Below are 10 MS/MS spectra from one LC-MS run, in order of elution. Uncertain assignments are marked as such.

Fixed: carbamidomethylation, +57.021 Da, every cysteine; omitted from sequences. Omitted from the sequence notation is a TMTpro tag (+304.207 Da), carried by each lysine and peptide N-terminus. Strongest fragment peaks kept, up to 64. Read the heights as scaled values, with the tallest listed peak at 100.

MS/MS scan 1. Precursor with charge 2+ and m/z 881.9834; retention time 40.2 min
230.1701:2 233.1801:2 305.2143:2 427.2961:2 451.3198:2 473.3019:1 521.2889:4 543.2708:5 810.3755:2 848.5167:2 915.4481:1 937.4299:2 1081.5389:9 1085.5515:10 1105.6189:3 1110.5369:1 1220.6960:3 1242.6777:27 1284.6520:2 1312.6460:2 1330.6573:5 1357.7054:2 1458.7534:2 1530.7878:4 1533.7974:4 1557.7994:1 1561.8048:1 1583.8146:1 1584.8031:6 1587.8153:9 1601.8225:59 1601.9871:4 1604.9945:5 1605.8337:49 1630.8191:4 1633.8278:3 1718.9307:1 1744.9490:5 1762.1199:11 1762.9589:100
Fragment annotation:
451.32	y1
1105.62	y7
1242.68	y8
1357.71	y9
521.29	b2
937.43	b6
1312.65	b9
1284.65	a9
1762.96	parent
305.21	intact tag
Assignment: TDHGAEIVYK with a sodium ion in place of a proton (+21.982 Da) (unlocalised)
Assignment confidence: toss-up, 40%
Measured neutral mass: 1761.952 Da

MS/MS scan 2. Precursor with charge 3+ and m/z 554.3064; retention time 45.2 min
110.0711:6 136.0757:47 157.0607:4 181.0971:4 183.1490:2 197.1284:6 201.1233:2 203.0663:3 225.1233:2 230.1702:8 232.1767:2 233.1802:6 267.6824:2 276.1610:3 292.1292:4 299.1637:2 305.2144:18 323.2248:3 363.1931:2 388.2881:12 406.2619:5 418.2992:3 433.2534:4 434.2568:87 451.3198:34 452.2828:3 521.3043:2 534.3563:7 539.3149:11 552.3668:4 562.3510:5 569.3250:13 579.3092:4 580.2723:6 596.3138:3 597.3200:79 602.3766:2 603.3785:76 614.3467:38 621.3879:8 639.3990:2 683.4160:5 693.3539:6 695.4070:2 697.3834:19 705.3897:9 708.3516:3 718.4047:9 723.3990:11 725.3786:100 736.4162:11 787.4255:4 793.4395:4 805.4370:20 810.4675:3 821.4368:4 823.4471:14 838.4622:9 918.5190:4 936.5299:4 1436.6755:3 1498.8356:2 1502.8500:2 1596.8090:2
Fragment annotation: no assignments
Assignment: unassigned
Measured neutral mass: 1659.897 Da

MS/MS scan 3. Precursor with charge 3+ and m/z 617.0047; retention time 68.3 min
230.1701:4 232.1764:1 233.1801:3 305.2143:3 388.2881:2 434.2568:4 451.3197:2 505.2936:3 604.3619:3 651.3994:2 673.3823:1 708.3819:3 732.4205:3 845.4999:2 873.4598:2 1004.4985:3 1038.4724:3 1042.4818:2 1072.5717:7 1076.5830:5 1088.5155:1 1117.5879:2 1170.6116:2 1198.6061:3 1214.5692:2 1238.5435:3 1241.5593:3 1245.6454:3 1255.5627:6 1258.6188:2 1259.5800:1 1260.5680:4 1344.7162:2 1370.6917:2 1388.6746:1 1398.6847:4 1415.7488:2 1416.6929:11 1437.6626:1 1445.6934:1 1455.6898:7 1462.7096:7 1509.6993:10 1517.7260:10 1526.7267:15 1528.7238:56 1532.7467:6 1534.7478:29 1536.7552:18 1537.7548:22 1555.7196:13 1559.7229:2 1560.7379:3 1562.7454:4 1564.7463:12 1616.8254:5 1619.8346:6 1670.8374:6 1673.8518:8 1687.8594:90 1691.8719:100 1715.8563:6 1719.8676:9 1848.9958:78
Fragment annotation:
451.32	y1
651.40	y3
873.46	y5
1004.50	y6
1117.59	y7
1245.65	y8
1344.72	y9
1415.75	y10
708.38	y10 2+
434.26	b1
505.29	b2
604.36	b3
732.42	b4
845.50	b5
1198.61	b8
1398.68	b10
1170.61	a8
1370.69	a10
1849.00	parent
305.21	intact tag
Assignment: EAVQLMAEAEK, carrying a sodium ion in place of a proton (+21.982 Da) at an undetermined site
Assignment confidence: toss-up, 40%
Measured neutral mass: 1847.992 Da

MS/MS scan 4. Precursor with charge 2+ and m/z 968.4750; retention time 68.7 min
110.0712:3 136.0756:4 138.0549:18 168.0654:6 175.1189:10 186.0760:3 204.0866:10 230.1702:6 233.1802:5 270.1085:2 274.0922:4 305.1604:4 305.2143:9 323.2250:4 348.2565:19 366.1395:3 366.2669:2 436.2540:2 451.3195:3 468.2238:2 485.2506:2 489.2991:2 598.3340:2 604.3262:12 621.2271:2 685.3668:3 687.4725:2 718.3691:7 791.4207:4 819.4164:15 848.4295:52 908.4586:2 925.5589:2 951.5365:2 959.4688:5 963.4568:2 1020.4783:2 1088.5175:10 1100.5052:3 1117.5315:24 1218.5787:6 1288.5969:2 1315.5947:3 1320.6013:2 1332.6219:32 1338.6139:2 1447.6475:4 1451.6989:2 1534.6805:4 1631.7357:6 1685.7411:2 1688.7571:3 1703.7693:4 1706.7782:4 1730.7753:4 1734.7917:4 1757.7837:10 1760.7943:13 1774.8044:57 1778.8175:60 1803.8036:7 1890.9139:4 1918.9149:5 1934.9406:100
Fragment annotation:
175.12	y1
485.25	y3
598.33	y4
685.37	y5
848.43	y6
963.46	y7
1020.48	y8
1117.53	y9
1218.58	y10
1332.62	y11
1447.65	y12
1534.68	y13
489.30	b2
604.33	b3
718.37	b4
819.42	b5
1088.52	b8
1338.61	b10
1451.70	b11
305.16	y2-NH3
468.22	y3-NH3
1100.51	y9-NH3
1315.59	y11-NH3
1320.60	b10-H2O
791.42	a5
959.47	parent-H2O 2+
270.11	internal-PGD
136.08	immonium Y
305.21	intact tag
Assignment: PSDNTPGDYSLYFR
Assignment confidence: near certain, 99%
Elemental formula: C81[13C]7H127N19[15N]2O28
Precursor mass error: +1.0 ppm
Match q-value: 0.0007
Measured neutral mass: 1934.935 Da

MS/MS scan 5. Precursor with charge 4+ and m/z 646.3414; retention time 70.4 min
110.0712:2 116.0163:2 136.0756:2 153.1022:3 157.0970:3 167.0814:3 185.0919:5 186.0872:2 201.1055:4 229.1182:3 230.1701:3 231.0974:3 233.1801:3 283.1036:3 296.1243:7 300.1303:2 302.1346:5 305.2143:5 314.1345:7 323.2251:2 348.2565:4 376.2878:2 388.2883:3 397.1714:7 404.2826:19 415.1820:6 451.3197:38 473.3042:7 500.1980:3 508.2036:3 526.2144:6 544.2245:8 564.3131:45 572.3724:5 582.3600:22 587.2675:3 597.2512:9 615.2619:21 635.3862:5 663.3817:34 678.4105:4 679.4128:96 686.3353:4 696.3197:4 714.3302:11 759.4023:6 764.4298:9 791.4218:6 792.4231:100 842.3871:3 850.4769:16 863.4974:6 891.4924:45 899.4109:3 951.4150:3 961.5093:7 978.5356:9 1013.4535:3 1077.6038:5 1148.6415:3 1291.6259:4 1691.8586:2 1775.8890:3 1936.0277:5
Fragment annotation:
451.32	y1
582.36	y2
679.41	y3
850.48	y5
978.54	y6
1077.60	y7
1148.64	y8
1691.86	y13
404.28	b1
564.31	b2
663.38	b3
792.42	b4
891.49	b5
961.51	y6-NH3
376.29	a1
635.39	a3
764.43	a4
863.50	a5
157.10	internal-PS-CO
167.08	internal-PS-H2O
185.09	internal-PS
186.09	internal-QG
229.12	internal-VE
231.10	internal-ET
296.12	internal-PSE-H2O
300.13	internal-QGN
302.13	internal-TEA
314.13	internal-PSE
415.18	internal-PSET
544.22	internal-PSETE
615.26	internal-PSETEA
305.21	intact tag
Assignment: VCVEVPSETEAVQGNPMK
Assignment confidence: near certain, 99%
Elemental formula: C98[13C]14H186N24[15N]4O36S2
Precursor mass error: -0.5 ppm
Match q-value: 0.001
Measured neutral mass: 2581.336 Da

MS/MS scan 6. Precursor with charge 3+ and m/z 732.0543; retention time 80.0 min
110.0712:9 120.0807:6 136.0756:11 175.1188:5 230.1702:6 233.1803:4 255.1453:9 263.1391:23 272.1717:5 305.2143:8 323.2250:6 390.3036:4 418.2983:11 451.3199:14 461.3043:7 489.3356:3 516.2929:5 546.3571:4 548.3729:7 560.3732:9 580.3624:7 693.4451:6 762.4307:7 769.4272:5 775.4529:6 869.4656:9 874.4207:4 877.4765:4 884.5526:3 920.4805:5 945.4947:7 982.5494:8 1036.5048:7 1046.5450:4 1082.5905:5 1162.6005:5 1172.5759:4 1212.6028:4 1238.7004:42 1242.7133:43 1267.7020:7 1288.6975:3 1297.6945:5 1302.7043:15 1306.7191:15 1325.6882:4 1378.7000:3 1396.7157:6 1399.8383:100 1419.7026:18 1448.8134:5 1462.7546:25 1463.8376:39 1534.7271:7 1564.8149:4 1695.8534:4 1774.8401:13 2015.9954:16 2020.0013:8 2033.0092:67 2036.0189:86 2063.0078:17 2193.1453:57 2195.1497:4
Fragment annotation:
175.12	y1
272.17	y2
869.47	y8
982.55	y9
1419.70	y13
1534.73	y14
418.30	b1
775.45	b4
1212.60	b8
1325.69	b9
1564.81	b12
1695.85	b13
255.15	y2-NH3
390.30	a1
1297.69	a9
305.21	intact tag
Assignment: ILEDQESALPAAMVQPR, carrying a sodium ion in place of a proton (+21.982 Da) at an undetermined site
Assignment confidence: toss-up, 40%
Measured neutral mass: 2193.141 Da

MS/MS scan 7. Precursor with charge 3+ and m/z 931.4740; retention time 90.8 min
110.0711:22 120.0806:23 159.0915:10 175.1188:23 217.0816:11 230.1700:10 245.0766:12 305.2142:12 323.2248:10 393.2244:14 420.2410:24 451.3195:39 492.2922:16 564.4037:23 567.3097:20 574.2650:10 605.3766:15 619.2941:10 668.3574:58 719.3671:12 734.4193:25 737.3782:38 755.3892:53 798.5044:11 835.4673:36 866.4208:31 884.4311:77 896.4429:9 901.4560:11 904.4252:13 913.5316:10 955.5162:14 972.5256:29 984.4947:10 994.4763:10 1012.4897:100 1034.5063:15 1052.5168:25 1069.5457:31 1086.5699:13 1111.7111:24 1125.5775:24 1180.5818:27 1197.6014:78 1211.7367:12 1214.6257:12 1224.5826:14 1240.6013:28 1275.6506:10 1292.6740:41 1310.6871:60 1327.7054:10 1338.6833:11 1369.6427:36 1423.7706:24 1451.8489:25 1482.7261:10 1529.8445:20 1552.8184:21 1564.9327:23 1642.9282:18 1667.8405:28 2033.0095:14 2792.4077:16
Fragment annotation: no assignments
Assignment: unknown
Measured neutral mass: 2791.400 Da

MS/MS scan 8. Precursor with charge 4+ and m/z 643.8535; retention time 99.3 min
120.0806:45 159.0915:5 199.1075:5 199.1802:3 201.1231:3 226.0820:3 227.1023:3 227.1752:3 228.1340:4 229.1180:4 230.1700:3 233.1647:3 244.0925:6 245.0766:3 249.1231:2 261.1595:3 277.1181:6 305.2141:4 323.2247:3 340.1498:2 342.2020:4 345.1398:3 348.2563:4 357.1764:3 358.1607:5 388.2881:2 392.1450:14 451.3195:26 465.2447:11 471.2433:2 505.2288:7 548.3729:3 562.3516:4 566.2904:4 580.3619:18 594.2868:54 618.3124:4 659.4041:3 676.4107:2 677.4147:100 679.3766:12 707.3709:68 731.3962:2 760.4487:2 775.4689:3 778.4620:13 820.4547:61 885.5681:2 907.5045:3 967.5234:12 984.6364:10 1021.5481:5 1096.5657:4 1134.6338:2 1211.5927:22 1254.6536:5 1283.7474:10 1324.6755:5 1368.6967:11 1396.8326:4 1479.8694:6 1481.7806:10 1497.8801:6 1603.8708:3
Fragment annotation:
451.32	y1
580.36	y2
677.41	y3
778.46	y4
907.50	y5
1021.55	y6
1134.63	y7
465.24	b1
594.29	b2
707.37	b3
820.45	b4
967.52	b5
1096.57	b6
1211.59	b7
1324.68	b8
562.35	y2-H2O
659.40	y3-H2O
760.45	y4-H2O
566.29	a2
679.38	a3
199.11	internal-TP
199.18	internal-IL-CO
201.12	internal-DL-CO
226.08	internal-NE-H2O
227.10	internal-PE
227.18	internal-IL
228.13	internal-LN
229.12	internal-DL
233.16	internal-LF-CO
244.09	internal-NE
245.08	internal-ED
249.12	internal-FE-CO
261.16	internal-LF
277.12	internal-FE
340.15	internal-EDL-H2O
342.20	internal-DLL
345.14	internal-NET
357.18	internal-LNE
358.16	internal-EDL
392.15	internal-FED
471.24	internal-EDLL
505.23	internal-LFED
120.08	immonium F
305.21	intact tag
Assignment: CEILFEDLLLNETPEK with an M+1 precursor
Assignment confidence: near certain, 99%
Elemental formula: C103[13C]14H189N21[15N]4O36S
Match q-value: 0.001
Measured neutral mass: 2571.385 Da (M+1 peak)

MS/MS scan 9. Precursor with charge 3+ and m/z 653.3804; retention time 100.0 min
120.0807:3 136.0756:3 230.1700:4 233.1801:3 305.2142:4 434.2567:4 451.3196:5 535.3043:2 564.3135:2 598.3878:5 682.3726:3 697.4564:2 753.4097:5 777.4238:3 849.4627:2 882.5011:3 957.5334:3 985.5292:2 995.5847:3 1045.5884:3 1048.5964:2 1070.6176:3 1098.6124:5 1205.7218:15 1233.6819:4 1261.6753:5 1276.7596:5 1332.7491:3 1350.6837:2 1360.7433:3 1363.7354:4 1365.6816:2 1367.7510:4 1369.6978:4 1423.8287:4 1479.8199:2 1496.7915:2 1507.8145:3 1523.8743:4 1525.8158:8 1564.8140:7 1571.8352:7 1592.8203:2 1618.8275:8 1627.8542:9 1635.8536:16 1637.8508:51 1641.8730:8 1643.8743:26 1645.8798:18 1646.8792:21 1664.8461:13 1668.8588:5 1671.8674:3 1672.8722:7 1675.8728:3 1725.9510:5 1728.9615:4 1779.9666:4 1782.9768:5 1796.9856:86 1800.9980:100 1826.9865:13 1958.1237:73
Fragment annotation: no assignments
Assignment: no reliable match
Measured neutral mass: 1957.119 Da

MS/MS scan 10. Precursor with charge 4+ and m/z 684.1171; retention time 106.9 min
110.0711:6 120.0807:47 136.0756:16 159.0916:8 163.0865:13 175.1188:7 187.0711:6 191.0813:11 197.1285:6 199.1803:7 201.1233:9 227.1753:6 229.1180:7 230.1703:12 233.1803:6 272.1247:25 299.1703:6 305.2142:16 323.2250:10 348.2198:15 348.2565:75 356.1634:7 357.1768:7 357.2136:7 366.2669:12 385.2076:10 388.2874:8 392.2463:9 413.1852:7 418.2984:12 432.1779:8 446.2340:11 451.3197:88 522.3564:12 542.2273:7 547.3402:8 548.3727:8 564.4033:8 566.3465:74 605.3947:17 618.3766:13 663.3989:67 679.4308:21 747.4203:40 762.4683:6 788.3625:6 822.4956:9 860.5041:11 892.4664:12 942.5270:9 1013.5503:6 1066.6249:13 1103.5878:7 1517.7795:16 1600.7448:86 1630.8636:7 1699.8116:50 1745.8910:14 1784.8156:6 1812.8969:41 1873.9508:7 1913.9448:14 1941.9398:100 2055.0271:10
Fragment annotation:
451.32	y1
566.35	y2
679.43	y3
1517.78	y10
1630.86	y11
1745.89	y12
1873.95	y13
418.30	b1
547.34	b2
618.38	b3
747.42	b4
860.50	b5
1103.59	b7
1600.74	b11
1699.81	b12
1812.90	b13
1941.94	b14
2055.03	b15
1913.94	a14
199.18	internal-LL-CO
201.12	internal-DI-CO
227.18	internal-LL
229.12	internal-DI
357.18	internal-LQD
305.21	intact tag
Assignment: IEAELQDICSDVLELLDK, carrying a sodium ion in place of a proton (+21.982 Da) at an undetermined site
Assignment confidence: very likely, 90%
Measured neutral mass: 2732.439 Da

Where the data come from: Species sampled: Rattus norvegicus. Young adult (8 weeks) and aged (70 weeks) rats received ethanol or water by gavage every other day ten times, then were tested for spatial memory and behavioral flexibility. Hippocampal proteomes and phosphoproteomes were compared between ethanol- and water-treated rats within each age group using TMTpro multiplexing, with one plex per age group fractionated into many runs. Sample details: material: hippocampus; time: aged (70 weeks old at start); tmt mix: ethanol gavage and water gavage rats; fraction: 21. Cleaved with trypsin. Instrument used: Q Exactive HF.